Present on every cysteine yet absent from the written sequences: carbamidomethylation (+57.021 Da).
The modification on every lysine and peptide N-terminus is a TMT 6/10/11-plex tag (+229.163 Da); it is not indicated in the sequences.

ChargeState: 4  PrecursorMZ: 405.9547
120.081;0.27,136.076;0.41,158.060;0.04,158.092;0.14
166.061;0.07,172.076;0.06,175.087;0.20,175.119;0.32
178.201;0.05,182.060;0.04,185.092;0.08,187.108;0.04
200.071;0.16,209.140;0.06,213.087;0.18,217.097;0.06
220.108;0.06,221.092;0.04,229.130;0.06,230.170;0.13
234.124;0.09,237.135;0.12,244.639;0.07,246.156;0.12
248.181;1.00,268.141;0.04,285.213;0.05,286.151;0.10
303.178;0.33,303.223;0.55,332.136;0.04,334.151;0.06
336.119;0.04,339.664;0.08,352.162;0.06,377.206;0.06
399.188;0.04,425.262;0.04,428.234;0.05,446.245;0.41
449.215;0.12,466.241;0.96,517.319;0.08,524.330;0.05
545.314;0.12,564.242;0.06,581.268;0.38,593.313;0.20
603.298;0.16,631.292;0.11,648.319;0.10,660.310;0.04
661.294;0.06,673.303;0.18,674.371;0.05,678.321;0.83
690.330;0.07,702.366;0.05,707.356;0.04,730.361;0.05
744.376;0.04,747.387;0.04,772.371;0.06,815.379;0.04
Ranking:
- NFTDVHPDYGAR: 99%
Monoisotopic mass: 1619.7895 Da; Backbone bonds with an ion: 8 of 11; From protein: Catalase (Cat, P24270); Measured neutral mass: 1619.790 Da; Residues the ladder does not order: N1-D4
Interpreted peaks: y(4)+ = 466.24; y(6)+ = 678.32; Y immonium = 136.08; y(5)+ = 581.27; y(3)+ = 303.18; y(1)+ = 175.12; F immonium = 120.08; PD internal = 213.09; y(1)-NH3+ = 158.09; whole tag = 230.17; y(2)+ = 246.16; y(4)-NH3+ = 449.22; VH internal = 237.14; y(3)-NH3+ = 286.15; y(6)++ = 339.66; PD-CO internal = 185.09; b(4)-NH3+ = 690.33; y(2)-NH3+ = 229.13; y(6)-NH3+ = 661.29; y(5)-NH3+ = 564.24; DVH internal = 352.16; VH-CO internal = 209.14; YG internal = 221.09; y(6)-H2O+ = 660.31; DYG internal = 336.12; b(4)+ = 707.36; y(7)-H2O++ = 399.19; y(7)+ = 815.38

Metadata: The sample analysed here came from Mus musculus. Experimental condition: run type: fraction series; material: liver; genotype: Hlcs floxed; time: 24 h fasted; tmt mix: eGFP-injected control and iCre-injected Hlcs liver knockout; fraction: 15. Cleaved with trypsin. Mass spectrometer: Orbitrap Fusion Lumos. Fragmentation method: HCD.